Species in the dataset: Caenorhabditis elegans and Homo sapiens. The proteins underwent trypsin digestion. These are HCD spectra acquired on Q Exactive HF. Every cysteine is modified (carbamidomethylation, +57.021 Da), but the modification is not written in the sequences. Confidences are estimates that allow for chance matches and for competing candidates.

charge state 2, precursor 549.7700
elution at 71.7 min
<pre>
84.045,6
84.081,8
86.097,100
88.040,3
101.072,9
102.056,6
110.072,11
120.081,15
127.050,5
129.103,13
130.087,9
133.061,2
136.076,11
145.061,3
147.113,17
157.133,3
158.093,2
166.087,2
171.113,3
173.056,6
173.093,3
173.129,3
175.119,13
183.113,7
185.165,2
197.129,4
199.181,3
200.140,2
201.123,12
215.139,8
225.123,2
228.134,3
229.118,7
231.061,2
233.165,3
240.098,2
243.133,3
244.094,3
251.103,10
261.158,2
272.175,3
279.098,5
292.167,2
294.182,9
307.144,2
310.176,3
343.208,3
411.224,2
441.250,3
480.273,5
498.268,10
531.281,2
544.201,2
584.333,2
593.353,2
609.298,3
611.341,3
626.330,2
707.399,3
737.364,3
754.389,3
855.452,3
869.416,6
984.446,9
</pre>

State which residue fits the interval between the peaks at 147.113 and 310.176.
The spacing of 163.063 matches tyrosine (Y), whose residue mass is 163.063.

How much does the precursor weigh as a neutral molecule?
Take the m/z, subtract 1.00728, multiply what remains by 2, and you get 1097.525 Da.

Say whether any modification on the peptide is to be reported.
No, none.

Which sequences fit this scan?
GDDSLLSTYK (secure)

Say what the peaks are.
mz,ion
84.081,imm K-NH3
86.097,imm L/I
88.040,imm D
129.103,y1-H2O
130.087,y1-NH3
136.076,imm Y
145.061,a2
147.113,y1
173.056,b2
292.167,y2-H2O
310.176,y2
411.224,y3
611.341,y5
707.399,y6-NH3

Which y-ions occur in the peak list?
y1, y2, y3 and y5.

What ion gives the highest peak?
You are looking at imm L/I at m/z 86.097, which corresponds to the immonium ion of leucine or isoleucine.